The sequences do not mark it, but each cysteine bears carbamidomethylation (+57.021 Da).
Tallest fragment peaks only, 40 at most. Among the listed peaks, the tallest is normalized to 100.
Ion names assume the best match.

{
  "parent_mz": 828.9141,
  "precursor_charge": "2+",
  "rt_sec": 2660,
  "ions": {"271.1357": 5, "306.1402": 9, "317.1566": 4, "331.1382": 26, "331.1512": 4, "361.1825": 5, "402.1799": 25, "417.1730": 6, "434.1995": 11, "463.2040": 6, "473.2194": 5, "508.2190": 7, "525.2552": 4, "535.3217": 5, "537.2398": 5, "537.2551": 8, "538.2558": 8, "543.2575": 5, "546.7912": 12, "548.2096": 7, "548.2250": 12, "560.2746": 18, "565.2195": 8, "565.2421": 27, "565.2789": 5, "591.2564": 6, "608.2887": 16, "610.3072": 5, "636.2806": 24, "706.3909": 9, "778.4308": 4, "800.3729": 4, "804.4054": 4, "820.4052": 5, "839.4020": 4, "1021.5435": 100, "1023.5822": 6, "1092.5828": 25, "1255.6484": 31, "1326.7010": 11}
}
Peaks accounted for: 1021.5435 y10+; 1255.6484 y12+; 565.2421 b5+; 331.1382 b3+; 402.1799 b4+; 1092.5828 y11+; 636.2806 b6+; 608.2887 a6+; 548.2250 b5-NH3+; 546.7912 y11++; 434.1995 internal AQAY; 1326.7010 y13+; 706.3909 y7+; 535.3217 y5+; 820.4052 prec-NH3++
Best hit: MAQAYAPFANGGFLAK
Confidence: good, 90%
Modified residues: none
Chemical formula: C77H113N19O20S
Error: +0.4 ppm
Explained intensity: 69%
Organism: Caulobacter vibrioides
Neutral mass: 1655.814 Da
Termini: one end was not made by the enzyme

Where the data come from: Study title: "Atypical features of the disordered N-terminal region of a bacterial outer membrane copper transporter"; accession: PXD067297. The material is from Caulobacter vibrioides NA1000. The sample: strain: NA1000; medium: PYE. The protein sample was treated with trypsin for digestion. For these measurements the instrument was timsTOF Pro.